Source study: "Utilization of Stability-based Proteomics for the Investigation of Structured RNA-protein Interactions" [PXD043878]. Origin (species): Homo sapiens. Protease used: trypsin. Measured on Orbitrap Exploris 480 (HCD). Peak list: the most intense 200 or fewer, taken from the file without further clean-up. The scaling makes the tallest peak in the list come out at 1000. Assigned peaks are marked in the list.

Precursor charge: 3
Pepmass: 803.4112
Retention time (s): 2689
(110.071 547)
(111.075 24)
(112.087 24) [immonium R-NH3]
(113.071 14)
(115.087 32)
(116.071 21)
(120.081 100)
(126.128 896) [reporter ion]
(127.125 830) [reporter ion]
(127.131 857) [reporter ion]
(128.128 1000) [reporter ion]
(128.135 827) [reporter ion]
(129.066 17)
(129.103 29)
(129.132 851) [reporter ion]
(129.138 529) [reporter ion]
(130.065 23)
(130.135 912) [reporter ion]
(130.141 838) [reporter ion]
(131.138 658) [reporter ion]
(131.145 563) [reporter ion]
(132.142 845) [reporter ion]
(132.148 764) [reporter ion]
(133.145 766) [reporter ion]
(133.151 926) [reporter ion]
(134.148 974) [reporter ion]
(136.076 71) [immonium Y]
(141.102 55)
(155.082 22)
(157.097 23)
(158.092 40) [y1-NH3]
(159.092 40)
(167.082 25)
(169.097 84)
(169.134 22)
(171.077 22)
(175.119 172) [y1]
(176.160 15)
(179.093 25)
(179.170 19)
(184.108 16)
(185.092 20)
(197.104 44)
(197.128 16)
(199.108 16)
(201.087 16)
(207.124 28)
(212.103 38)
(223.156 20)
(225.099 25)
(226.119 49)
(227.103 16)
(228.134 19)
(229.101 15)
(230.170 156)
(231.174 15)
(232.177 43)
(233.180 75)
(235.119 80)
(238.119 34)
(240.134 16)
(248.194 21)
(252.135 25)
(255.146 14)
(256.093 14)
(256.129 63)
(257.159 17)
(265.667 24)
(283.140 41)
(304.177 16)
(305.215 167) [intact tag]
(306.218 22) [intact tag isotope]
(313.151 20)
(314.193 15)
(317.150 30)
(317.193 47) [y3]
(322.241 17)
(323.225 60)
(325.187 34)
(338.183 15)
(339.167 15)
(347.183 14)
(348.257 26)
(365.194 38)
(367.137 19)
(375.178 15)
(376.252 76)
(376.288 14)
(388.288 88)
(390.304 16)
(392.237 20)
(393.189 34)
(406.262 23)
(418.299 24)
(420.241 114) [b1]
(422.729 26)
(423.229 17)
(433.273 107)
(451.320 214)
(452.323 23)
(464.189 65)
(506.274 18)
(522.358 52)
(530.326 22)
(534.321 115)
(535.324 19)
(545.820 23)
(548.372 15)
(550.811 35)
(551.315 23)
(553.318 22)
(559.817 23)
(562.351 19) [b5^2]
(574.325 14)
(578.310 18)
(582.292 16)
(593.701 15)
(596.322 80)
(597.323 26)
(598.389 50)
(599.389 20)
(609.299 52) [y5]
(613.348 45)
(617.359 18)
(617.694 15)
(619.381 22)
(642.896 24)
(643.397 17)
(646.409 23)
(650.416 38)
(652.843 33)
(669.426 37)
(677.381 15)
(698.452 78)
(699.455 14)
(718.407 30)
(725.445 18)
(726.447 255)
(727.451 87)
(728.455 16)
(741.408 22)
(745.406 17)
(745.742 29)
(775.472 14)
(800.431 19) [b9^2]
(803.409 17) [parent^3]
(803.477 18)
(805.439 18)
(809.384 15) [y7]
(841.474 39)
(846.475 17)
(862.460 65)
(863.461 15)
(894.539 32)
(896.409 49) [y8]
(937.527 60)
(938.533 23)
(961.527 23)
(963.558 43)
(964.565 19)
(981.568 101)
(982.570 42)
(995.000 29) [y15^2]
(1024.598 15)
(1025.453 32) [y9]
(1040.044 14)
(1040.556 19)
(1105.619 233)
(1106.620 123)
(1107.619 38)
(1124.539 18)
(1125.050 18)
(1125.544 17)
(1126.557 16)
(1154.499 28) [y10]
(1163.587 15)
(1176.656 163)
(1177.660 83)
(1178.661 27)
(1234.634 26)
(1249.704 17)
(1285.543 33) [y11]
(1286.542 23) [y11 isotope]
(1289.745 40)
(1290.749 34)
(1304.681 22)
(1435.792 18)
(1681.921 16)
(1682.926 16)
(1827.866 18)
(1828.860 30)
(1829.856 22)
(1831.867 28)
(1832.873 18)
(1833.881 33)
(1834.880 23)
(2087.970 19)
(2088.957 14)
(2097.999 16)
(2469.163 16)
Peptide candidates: {"(tmtpro)-N(deam)GITK(tmtpro)MEESAEYEAAR": "90%"}
Modifications: a TMTpro tag on the N-terminus, deamidation on N1 and a TMTpro tag on K5 | Chemical formula: C90[13C]14H168N22[15N]4O36S | Theoretical neutral mass: 2407.2186 Da | Mass error: -2.8 ppm | Backbone bonds with an ion: 9 of 15 | Protein match: Transcriptional adapter 2-beta (TADA2B, Q86TJ2) | Residues: 297-312 | Protein's organism: Homo sapiens | Observed mass: 2407.212 Da | Stretches of unproven order: G2-K5, A10-E11, Y12-E13